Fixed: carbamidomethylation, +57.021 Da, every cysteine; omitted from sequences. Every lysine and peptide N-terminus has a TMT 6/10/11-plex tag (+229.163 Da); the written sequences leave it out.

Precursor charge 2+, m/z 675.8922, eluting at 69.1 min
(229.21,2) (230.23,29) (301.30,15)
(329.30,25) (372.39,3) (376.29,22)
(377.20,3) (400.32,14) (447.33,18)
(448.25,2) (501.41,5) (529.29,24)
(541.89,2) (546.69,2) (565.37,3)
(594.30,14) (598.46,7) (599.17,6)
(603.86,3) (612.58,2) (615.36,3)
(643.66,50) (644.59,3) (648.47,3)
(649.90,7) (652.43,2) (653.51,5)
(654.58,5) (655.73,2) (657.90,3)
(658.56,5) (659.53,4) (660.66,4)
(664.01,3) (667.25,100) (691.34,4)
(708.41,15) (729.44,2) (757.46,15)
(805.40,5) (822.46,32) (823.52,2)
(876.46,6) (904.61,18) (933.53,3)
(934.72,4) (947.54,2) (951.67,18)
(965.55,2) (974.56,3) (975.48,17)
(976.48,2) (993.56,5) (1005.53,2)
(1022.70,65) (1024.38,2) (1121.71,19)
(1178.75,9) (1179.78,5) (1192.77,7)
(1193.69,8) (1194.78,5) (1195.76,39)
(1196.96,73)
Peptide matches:
1. VAENNFAK - very strong
Mods: only the fixed ones
Mass error: -0.8 ppm
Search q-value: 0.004
Protein match: N-alpha-acetyltransferase 25 (PAPYR_5013, A0ABQ8UIZ6)
Protein positions: 119-126
Protein's organism: Paratrimastix pyriformis
Observed mass: 1349.770 Da
Cleavage: one end was not made by the enzyme
Residues whose order the peaks leave open: none
Identified fragments: 301.30 is a1; 329.30 is b1; 372.39 is a2; 376.29 is y1; 377.20 is y1 13C; 400.32 is b2; 447.33 is y2; 448.25 is y2 13C; 501.41 is a3; 529.29 is b3; 594.30 is y3; 615.36 is a4; 667.25 is precursor-H2O^2; 691.34 is y4-NH3; 708.41 is y4; 729.44 is a5; 757.46 is b5; 805.40 is y5-NH3; 822.46 is y5; 823.52 is y5 13C; 876.46 is a6; 904.61 is b6; 933.53 is y6-H2O; 947.54 is a7; 951.67 is y6; 975.48 is b7; 976.48 is b7 13C; 1005.53 is y7-NH3; 1022.70 is y7

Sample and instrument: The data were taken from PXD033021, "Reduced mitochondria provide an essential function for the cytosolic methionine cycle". Source species: Paratrimastix pyriformis. The sample: material: cells; tmt channels: differential centrifugation subcellular fractions (LOPIT). Digestion protease: trypsin. Instrument and fragmentation method: Orbitrap Fusion, CID. MS2 resolution: low (0.5 m/z tolerance).